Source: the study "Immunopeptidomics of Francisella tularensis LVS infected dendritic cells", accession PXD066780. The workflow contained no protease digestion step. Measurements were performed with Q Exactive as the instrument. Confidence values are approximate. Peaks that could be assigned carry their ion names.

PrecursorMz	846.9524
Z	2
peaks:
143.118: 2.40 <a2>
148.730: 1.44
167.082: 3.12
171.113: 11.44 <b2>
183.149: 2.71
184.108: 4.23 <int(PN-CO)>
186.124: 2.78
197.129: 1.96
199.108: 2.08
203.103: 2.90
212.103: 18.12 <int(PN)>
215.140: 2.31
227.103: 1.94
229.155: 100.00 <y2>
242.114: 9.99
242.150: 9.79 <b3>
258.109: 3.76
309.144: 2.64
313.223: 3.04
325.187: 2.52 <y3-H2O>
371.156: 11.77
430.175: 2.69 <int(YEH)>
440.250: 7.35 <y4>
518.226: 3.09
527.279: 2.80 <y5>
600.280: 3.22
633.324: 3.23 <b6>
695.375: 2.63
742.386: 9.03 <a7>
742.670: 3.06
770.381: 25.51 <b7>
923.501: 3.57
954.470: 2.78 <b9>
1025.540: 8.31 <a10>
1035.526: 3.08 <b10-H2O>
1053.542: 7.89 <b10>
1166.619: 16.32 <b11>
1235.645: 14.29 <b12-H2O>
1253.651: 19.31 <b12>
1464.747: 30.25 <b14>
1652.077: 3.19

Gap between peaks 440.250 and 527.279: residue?
A residue mass of 87.032, that of serine (S), matches the observed gap of 87.029.

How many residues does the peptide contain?
Number of residues: 16.

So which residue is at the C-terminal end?
Leucine or isoleucine, i.e. L/I.

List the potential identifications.
VAAVYEHPSVLSPNPL, probability 99%

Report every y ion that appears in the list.
y2, y4 and y5.

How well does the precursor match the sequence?
Calculation gives m/z 846.9514, hence an error of +1.2 ppm.